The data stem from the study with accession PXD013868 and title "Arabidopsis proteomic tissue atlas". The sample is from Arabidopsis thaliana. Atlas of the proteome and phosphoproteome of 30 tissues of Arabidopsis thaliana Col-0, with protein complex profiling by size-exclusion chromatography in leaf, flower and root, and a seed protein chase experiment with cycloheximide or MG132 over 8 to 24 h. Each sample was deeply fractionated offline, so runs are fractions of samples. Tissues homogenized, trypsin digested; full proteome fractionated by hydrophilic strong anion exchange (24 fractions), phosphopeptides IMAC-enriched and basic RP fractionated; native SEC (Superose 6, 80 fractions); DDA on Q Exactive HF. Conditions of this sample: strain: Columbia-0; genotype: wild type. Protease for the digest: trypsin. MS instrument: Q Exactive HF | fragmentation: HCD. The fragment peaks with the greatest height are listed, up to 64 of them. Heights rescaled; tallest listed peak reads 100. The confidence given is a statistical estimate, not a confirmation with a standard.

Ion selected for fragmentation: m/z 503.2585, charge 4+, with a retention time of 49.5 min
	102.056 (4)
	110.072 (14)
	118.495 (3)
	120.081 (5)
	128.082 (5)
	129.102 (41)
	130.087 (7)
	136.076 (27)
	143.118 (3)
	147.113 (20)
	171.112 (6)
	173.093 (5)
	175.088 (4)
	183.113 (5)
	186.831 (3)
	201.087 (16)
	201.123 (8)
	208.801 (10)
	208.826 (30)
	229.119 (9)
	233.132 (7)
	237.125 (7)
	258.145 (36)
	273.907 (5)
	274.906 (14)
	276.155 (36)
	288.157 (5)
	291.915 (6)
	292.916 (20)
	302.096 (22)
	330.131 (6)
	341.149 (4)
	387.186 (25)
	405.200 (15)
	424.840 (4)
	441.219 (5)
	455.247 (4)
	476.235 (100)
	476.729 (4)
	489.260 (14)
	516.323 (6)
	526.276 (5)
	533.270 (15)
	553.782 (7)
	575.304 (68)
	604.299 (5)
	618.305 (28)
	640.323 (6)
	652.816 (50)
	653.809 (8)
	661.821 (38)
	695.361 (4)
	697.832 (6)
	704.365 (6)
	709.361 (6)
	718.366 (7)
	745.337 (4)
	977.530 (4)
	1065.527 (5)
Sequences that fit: {"KVQQLQHDEESLVAEEK": "99%"}
Modifications: none; Intensity explained: 68%; Backbone bonds with an ion: 9 of 16; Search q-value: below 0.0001; Order not shown by the fragments: K1-D8
Fragment assignments:
	102.056 (4) immonium E
	110.072 (14) immonium H
	118.495 (3) ?
	120.081 (5) ?
	128.082 (5) ?
	129.102 (41) y1-H2O
	130.087 (7) y1-NH3
	136.076 (27) ?
	143.118 (3) internal-VA-CO
	147.113 (20) y1
	171.112 (6) internal-VA
	173.093 (5) internal-AE-CO
	175.088 (4) ?
	183.113 (5) internal-SL-H2O
	186.831 (3) ?
	201.087 (16) internal-AE
	201.123 (8) internal-SL
	208.801 (10) ?
	208.826 (30) ?
	229.119 (9) ?
	233.132 (7) ?
	237.125 (7) ?
	258.145 (36) y2-H2O
	273.907 (5) ?
	274.906 (14) ?
	276.155 (36) y2
	288.157 (5) y5^2+
	291.915 (6) ?
	292.916 (20) ?
	302.096 (22) ?
	330.131 (6) internal-AEE
	341.149 (4) ?
	387.186 (25) y3-H2O
	405.200 (15) y3
	424.840 (4) ?
	441.219 (5) ?
	455.247 (4) ?
	476.235 (100) y4
	476.729 (4) ?
	489.260 (14) b8^2+
	516.323 (6) ?
	526.276 (5) ?
	533.270 (15) ?
	553.782 (7) b9^2+
	575.304 (68) y5
	604.299 (5) ?
	618.305 (28) b10^2+
	640.323 (6) ?
	652.816 (50) b11-H2O^2+
	653.809 (8) ?
	661.821 (38) b11^2+
	695.361 (4) ?
	697.832 (6) ?
	704.365 (6) ?
	709.361 (6) b12-H2O^2+
	718.366 (7) b12^2+
	745.337 (4) ?
	977.530 (4) b8
	1065.527 (5) ?